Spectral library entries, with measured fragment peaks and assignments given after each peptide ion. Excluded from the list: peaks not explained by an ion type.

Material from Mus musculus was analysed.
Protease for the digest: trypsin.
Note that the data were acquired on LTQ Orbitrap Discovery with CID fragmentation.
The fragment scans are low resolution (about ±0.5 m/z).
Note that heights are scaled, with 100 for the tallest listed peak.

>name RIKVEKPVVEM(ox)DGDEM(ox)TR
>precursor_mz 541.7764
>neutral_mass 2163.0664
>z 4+
| # | m/z (Th) | norm. int. | Ion |
| :-: | :-: | :-: | :-: |
| 1 | 377.93 | 13 | b6 2+ |
| 2 | 420.33 | 8 | y7 2+ |
| 3 | 423.22 | 18 | y3 |
| 4 | 442.74 | 53 | b11 3+ |
| 5 | 481.12 | 100 | b12 3+ |
| 6 | 493.76 | 31 | y8 2+ |
| 7 | 500.03 | 56 | b13 3+ |
| 8 | 552.25 | 35 | y4 |
| 9 | 553.31 | 10 | y4 isotope |
| 10 | 590.06 | 61 | b10 2+ |
| 11 | 663.61 | 30 | b11 2+ |
| 12 | 667.24 | 48 | y5 |
| 13 | 668.27 | 18 | y5 isotope |
| 14 | 724.27 | 37 | y6 |
| 15 | 725.25 | 20 | y6 isotope |
| 16 | 749.47 | 15 | b13 2+ |
| 17 | 754.46 | 7 | b6 |
| 18 | 821.33 | 18 | y7-H2O |
| 19 | 839.31 | 36 | y7 |
| 20 | 840.18 | 8 | y7 isotope |
Conf.: 0.99

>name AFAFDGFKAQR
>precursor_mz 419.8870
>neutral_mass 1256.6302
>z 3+
| # | m/z (Th) | norm. int. | Ion |
| :-: | :-: | :-: | :-: |
| 1 | 175.16 | 2 | y1 |
| 2 | 191.01 | 8 | a2 |
| 3 | 218.96 | 9 | b2 |
| 4 | 303.23 | 2 | y2 |
| 5 | 353.84 | 4 | y6 2+ |
| 6 | 484.75 | 7 | y8 2+ |
| 7 | 520.40 | 100 | y9 2+ |
| 8 | 593.74 | 2 | y10 2+ |
Conf.: 0.99

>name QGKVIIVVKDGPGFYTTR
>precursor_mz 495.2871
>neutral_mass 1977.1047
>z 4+
| # | m/z (Th) | norm. int. | Ion |
| :-: | :-: | :-: | :-: |
| 1 | 377.27 | 14 | y3 |
| 2 | 534.74 | 10 | b15 3+ |
| 3 | 540.44 | 18 | y4 |
| 4 | 571.39 | 6 | y10 2+ |
| 5 | 621.09 | 100 | y11 2+ |
| 6 | 639.40 | 5 | b6 |
| 7 | 646.30 | 25 | b13 2+ |
| 8 | 720.03 | 25 | b14 2+ |
Conf.: 0.99

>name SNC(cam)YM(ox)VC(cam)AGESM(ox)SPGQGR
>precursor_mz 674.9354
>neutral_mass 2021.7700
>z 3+
| # | m/z (Th) | norm. int. | Ion |
| :-: | :-: | :-: | :-: |
| 1 | 417.30 | 12 | y4 |
| 2 | 418.37 | 18 | y8 2+ |
| 3 | 514.25 | 84 | y5 |
| 4 | 530.33 | 10 | b9 2+ |
| 5 | 546.81 | 30 | y11 2+ |
| 6 | 601.33 | 99 | y6 |
| 7 | 602.24 | 10 | y6 isotope |
| 8 | 617.74 | 40 | y12-H2O 2+ |
| 9 | 626.73 | 96 | y12 2+ |
| 10 | 638.04 | 14 | b11 2+ |
| 11 | 644.14 | 26 | a5 |
| 12 | 702.80 | 35 | b12-H2O 2+ |
| 13 | 711.70 | 23 | b12 2+ |
| 14 | 748.40 | 32 | y7 |
| 15 | 753.09 | 15 | b6-H2O |
| 16 | 755.10 | 45 | b13 2+ |
| 17 | 771.03 | 100 | b6 |
| 18 | 817.27 | 13 | y8-H2O |
| 19 | 831.35 | 21 | y15 2+ |
| 20 | 835.54 | 17 | y8 |
| 21 | 896.15 | 11 | b16 2+ |
| 22 | 924.89 | 12 | b17 2+ |
| 23 | 931.07 | 61 | b7 |
| 24 | 932.13 | 11 | b7 isotope |
| 25 | 1002.32 | 33 | b8 |
| 26 | 1021.15 | 29 | y10 |
| 27 | 1059.30 | 13 | b9 |
| 28 | 1188.24 | 52 | b10 |
Conf.: 0.99